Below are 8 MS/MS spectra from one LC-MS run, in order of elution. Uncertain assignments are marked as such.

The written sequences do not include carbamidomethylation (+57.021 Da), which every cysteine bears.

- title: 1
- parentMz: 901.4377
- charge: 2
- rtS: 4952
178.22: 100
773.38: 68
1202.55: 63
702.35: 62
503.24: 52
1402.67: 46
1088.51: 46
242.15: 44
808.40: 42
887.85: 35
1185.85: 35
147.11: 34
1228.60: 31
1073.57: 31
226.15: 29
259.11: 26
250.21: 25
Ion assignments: 147.11: y1 +K; 503.24: y5; 702.35: y7 +AQ; 773.38: y8 +A; 1088.51: y10 +EW; 1202.55: y11 +N; 1402.67: y13 +SI; 242.15: int. LQ
First choice: SALQSINEWAAQTTD[-18.0106]GK (less likely, 20%); else SALQSINEWAAQT[-18.0106]TDGK (less likely, 10%); else SALQSINEWAAQTT[-18.0106]DGK (less likely, 10%)
Localization is not certain.

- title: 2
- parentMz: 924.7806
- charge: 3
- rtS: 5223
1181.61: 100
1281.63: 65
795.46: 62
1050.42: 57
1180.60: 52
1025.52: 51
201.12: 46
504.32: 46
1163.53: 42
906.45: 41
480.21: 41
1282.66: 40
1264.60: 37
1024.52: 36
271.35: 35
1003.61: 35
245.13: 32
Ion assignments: 504.32: y4; 795.46: y7 +PGH; 1025.52: y9 +DN[+0.9840]; 1181.61: y11 +GV; 1282.66: y12 +T; 906.45: y16^2; 201.12: b2 +VT; 245.13: int. PF
First choice: VTPNGYTLDQCIQTGVDN[+0.9840]PGHPFIK (highly likely, 85%)

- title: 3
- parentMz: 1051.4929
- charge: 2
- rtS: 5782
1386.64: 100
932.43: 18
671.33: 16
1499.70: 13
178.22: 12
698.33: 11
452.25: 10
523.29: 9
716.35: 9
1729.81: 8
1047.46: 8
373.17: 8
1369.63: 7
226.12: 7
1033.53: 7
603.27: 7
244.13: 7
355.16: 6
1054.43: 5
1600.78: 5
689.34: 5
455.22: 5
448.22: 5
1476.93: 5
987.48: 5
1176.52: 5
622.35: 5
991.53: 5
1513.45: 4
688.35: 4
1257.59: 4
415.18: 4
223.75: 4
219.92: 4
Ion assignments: 689.34: y6; 932.43: y8 +GW; 1047.46: y9 +D; 1176.52: y10 +E; 1386.64: y12 +PL; 1499.70: y13 +L; 1600.78: y14 +T; 1729.81: y15 +E; 244.13: b2 +DK; 373.17: b3 +E; 603.27: b5 +ET; 716.35: b6 +L; 671.33: y6-H2O; 1369.63: y12-NH3; 226.12: b2-H2O; 355.16: b3-H2O; 698.33: b6-H2O; 688.35: a6; 415.18: int. LEDG; 455.22: int. PLED
First choice: DKEETLPLEDGWWGP[+15.9949]GTR (about even, 50%); else DKEETLPLEDGWW[+15.9949]GPGTR (less likely, 20%)
Localization is not certain.

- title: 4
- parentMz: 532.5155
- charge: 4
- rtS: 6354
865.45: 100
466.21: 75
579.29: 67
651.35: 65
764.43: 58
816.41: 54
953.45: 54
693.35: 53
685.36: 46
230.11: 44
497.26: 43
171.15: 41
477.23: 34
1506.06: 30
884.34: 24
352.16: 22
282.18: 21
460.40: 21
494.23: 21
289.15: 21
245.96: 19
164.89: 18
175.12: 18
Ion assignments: 175.12: y1 +R; 685.36: y7; 816.41: y8 +M; 953.45: y9 +H; 477.23: y9^2; 693.35: y13^2; 352.16: b3 +DVH; 466.21: b4 +N; 579.29: b5 +I
First choice: DVHNIYGLYVHMATAD[-18.0106]GLR (less likely, 25%); else DVHNIYGLYVHMAT[-18.0106]ADGLR (less likely, 10%)
Localization is not certain.

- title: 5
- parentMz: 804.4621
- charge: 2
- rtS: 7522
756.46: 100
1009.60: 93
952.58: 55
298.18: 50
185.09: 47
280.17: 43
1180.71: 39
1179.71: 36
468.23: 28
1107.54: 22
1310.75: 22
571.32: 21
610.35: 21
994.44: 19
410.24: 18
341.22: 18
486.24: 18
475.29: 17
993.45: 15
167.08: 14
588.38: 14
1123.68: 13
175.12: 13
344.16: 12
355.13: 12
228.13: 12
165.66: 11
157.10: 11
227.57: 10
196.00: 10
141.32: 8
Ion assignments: 475.29: y5; 588.38: y6 +I; 756.46: y8 +PA; 952.58: y10 +PV; 1009.60: y11 +G; 1179.71: y13 +GI; 1310.75: y14 +M; 185.09: b2 +PS; 298.18: b3 +I; 486.24: b5 +MG; 167.08: b2-H2O; 280.17: b3-H2O; 468.23: b5-H2O; 157.10: a2; 228.13: int. GIG; 1180.71: y13 iso1
First choice: PSIMGIGPVPAISGALK (almost certain, 99%)

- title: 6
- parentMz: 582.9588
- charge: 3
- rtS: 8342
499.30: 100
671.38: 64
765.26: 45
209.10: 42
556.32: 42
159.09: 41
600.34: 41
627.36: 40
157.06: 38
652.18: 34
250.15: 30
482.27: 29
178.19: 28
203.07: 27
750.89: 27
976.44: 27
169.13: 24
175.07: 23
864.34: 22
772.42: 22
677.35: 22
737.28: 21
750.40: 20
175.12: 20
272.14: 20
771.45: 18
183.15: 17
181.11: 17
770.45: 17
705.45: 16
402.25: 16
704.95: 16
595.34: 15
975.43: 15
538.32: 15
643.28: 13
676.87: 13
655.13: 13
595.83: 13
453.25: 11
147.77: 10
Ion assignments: 175.12: y1 +R; 402.25: y3 +LN; 499.30: y4 +P; 250.15: y4^2; 600.34: y5 +T; 671.38: y6 +A; 770.45: y7 +V; 203.07: b2 +SD; 652.18: b5 +FYD[+23.9581]; 765.26: b6 +I; 864.34: b7 +V; 272.14: y2-NH3; 482.27: y4-NH3; 175.07: a2; 737.28: a6
First choice: SDFYDIVLVATPLNR and an aluminium ion in place of three protons (+23.958 Da), position not fixed by the fragments (highly likely, 90%)

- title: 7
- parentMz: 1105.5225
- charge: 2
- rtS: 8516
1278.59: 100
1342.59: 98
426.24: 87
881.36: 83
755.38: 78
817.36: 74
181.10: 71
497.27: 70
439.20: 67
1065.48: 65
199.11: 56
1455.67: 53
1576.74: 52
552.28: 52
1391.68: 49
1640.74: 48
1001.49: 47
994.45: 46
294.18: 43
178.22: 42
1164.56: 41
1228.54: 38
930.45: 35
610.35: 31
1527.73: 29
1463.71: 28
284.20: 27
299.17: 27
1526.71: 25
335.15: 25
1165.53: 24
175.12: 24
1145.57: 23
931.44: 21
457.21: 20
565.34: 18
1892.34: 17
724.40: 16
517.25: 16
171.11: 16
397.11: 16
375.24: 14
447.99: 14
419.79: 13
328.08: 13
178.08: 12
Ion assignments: 175.12: y1 +R; 335.15: y2 +C; 881.36: y7; 994.45: y8 +L; 1065.48: y9 +A; 1228.54: y10 +Y; 1342.59: y11 +N; 1455.67: y12 +I; 1526.71: y13 +A; 1640.74: y14 +N; 457.21: b4; 755.38: b7 +INA; 1145.57: b10 +INY; 817.36: y7-CH4SO; 930.45: y8-CH4SO; 1001.49: y9-CH4SO; 1164.56: y10-CH4SO; 1278.59: y11-CH4SO; 1391.68: y12-CH4SO; 439.20: b4-H2O; 552.28: b5-H2O; 171.11: int. LG; 181.10: int. PT-H2O; 199.11: int. PT; 299.17: int. INA; 426.24: int. PTIN; 497.27: int. PTINA; 610.35: int. PTINAI
First choice: [+27.9949]-MVPTINAINYALGNEM[+15.9949]VCR (about even, 60%); else MVPT[+27.9949]INAINYALGNEM[+15.9949]VCR (less likely, 25%)
Localization is not certain.

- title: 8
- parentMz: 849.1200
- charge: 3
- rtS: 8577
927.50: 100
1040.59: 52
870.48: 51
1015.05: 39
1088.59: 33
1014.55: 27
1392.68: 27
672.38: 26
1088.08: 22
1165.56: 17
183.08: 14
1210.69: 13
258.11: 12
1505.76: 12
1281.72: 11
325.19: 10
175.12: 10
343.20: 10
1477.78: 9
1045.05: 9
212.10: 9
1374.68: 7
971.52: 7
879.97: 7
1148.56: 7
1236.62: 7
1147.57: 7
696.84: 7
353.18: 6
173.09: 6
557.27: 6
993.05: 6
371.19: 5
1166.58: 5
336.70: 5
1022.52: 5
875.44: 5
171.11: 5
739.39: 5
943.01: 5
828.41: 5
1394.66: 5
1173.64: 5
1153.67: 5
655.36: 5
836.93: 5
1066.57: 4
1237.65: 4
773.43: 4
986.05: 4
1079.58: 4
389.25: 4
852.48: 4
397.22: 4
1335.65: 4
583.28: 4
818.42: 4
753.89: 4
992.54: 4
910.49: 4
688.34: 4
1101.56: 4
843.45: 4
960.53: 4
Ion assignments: no assignments
First choice: unknown

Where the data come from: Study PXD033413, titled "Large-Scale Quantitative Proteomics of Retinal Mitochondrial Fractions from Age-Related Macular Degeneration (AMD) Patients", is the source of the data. The material is from Homo sapiens. RPE pellets freeze/thawed, differential centrifugation to organelle-enriched fraction; surfactant cocktail extraction, precipitation, on-pellet tryptic digestion; nano-LC (65 cm C18, 180 min) Orbitrap Fusion Lumos DDA, HCD, 240k MS1 (IonStar label-free). Sample details: material: retinal pigment epithelium, organelle-enriched fraction; clinical group: no AMD (Minnesota Grading System stage 1). Proteolytic enzyme: trypsin. Measurements were performed with Orbitrap Fusion Lumos as the instrument.